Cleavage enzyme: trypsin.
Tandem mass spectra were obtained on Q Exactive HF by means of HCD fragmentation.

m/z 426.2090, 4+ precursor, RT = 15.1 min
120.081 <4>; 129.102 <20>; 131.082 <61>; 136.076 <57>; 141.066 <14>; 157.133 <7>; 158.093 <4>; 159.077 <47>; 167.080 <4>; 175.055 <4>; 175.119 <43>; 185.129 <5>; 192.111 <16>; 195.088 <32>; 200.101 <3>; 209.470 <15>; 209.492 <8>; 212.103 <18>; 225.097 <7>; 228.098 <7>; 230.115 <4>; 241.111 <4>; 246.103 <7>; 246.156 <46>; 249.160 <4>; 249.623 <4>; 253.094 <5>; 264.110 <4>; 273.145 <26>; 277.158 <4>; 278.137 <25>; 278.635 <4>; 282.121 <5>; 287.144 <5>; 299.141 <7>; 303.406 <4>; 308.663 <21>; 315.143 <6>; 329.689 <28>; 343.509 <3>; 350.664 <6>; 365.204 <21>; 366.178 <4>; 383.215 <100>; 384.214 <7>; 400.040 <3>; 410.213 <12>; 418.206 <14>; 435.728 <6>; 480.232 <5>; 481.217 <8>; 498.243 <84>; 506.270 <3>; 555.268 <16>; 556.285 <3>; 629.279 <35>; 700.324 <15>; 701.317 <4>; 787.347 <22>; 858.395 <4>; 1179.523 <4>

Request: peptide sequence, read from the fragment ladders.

Precursor m/z 426.2090 at 4+ works out to 1700.807 Da neutral mass.

y-ion series, C-terminus onward, starting at 19.018 (water plus a proton):
y1 175.119: +156.101 = R
y2 246.156: +71.037 = A
y3 383.215: +137.059 = H
y4 498.243: +115.028 = D
y5 629.279: +131.036 = M
y6 700.324: +71.045 = A
y7 787.347: +87.023 = S
y8 858.395: +71.048 = A
Last y -> MH+ (whole peptide): 843.42 = a stretch of undetermined residues

b series, N-terminal end first, starting from the mass of a proton (1.007):
b2 195.088: +194.081 = possibly G + H
b3 282.121: +87.033 = S
b4 410.213: +128.092 = K

b 410.213 plus y 858.395 differs from the neutral mass plus two protons by 434.21 = a stretch of undetermined residues

Combined: {194.081}SK{434.21}ASAMDHAR. These steps give only the mass of each gap.

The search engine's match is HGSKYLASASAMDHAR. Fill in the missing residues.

194.081: HG, 194.080 by calculation
434.21: YLAS, 434.217 by calculation
The peptide's calculated mass is 1700.805 Da.

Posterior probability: 99%
Fragment assignments:
131.08	internal AS-CO
136.08	imm(Y)
141.07	internal AS-H2O
157.13	internal LA-CO
158.09	y1-NH3
159.08	internal AS
175.12	y1
185.13	internal LA
192.11	y3²⁺
195.09	b2
212.10	internal ASA-H2O
225.10	internal DH-CO
230.12	internal ASA
241.11	y4-NH3²⁺
246.16	y2
249.62	y4²⁺
253.09	internal DH
264.11	b3-H2O
278.14	b5-H2O²⁺
282.12	b3
287.14	b5²⁺
315.14	y5²⁺
350.66	y6²⁺
365.20	y3-H2O
383.22	y3
410.21	b4
480.23	y4-H2O
481.22	y4-NH3
498.24	y4
555.27	b5-H2O
629.28	y5
700.32	y6
787.35	y7
858.40	y8